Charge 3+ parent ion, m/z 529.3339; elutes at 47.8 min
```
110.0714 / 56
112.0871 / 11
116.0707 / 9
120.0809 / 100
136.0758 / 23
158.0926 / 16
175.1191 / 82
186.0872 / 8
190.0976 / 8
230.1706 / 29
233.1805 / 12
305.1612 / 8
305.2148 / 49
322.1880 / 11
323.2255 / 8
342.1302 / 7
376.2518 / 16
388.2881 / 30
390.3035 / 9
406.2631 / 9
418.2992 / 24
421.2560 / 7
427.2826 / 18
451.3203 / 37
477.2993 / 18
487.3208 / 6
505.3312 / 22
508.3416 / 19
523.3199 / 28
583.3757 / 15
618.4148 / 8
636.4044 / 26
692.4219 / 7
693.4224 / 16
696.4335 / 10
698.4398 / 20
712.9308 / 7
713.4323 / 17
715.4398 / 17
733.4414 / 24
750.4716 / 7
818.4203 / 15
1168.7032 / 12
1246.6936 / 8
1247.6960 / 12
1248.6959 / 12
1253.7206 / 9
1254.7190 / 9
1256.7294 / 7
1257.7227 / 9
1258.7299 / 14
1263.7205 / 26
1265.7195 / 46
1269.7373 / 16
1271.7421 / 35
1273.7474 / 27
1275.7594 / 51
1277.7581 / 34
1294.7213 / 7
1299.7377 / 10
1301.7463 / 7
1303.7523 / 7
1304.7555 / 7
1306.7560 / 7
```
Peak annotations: y1 175.1191 | y2 322.1880 | y3 421.2560 | y4++ 427.2826 | y7 1168.7032 | b1 418.2992 | b2 505.3312 | b3 618.4148 | b4 733.4414 | b5++ 583.3757 | y1-NH3 158.0926 | y2-NH3 305.1612 | b2-H2O 487.3208 | a1 390.3035 | R-NH3 immonium 112.0871 | F immonium 120.0809 | intact tag 305.2148
Suggested sequence: (tmtpro)-LSLDK(tmtpro)VFR, probability 99%
Calculated mass: 1584.9849 Da; Precursor mass error: -3.1 ppm; Cleavages seen: 7 of 7; Source protein: Stomatin-like protein 2, mitochondrial (STOML2, Q9UJZ1); Location: 141-148; Protein's organism: Homo sapiens; Neutral mass: 1584.980 Da; Order not fixed by the main ion series: none

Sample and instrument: Biological source: Homo sapiens. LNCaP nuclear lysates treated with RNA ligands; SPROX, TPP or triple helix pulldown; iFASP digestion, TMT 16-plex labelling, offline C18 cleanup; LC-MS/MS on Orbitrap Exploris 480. Sample details: strain: LNCaP; material: nuclear lysate. For digestion, trypsin was used. Acquired on Orbitrap Exploris 480 with HCD.